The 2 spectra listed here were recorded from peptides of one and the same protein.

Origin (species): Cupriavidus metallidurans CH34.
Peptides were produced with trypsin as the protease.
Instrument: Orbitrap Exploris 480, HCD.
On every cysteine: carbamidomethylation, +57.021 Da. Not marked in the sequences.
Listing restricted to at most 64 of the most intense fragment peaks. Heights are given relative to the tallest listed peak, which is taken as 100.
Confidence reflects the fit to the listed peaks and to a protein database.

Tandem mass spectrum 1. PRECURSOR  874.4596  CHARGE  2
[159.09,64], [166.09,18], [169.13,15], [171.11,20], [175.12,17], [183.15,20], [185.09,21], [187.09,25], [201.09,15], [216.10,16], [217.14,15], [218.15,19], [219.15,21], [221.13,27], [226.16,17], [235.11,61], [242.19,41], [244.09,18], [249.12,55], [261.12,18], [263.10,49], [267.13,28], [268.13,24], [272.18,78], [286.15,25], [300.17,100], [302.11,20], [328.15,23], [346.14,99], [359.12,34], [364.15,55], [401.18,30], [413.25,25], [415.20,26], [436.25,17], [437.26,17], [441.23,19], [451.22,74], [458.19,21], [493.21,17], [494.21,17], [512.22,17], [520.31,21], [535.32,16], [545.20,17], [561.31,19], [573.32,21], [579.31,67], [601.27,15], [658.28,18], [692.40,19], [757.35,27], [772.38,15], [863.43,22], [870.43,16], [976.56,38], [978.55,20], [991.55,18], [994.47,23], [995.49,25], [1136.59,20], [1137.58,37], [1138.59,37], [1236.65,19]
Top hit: LWDQDVWLLKPSTF - 99%
Fragment assignments: 159.09 (imm. W); 166.09 (y1); 249.12 (y2-H2O); 267.13 (y2); 272.18 (a2); 300.17 (b2); 359.12 (internal DQD); 401.18 (internal DVW); 413.25 (internal WLL); 415.20 (b3); 451.22 (y4); 458.19 (internal DQDV); 545.20 (internal WDQD); 561.31 (y5-H2O); 579.31 (y5); 658.28 (b5); 692.40 (y6); 757.35 (b6)

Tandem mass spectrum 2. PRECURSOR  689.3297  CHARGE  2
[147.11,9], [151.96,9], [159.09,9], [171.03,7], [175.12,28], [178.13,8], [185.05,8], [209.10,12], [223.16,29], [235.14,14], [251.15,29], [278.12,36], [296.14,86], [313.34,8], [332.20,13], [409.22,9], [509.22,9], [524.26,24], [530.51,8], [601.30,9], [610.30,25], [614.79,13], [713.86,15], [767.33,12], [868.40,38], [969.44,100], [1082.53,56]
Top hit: SAHLTTQDYWR - 99%
Fragment assignments: 159.09 (imm. W); 175.12 (y1); 209.10 (internal AH); 223.16 (internal HL-CO); 251.15 (internal HL); 278.12 (b3-H2O); 296.14 (b3); 409.22 (b4); 524.26 (y3); 610.30 (y9²⁺); 868.40 (y6); 969.44 (y7); 1082.53 (y8)

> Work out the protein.
Peptidyl-tRNA hydrolase (pth, Q1LRQ3).

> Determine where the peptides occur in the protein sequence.
LWDQDVWLLKPSTF (53-66), SAHLTTQDYWR (120-130).

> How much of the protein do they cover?
Covered: 25 of 198 residues = 13%.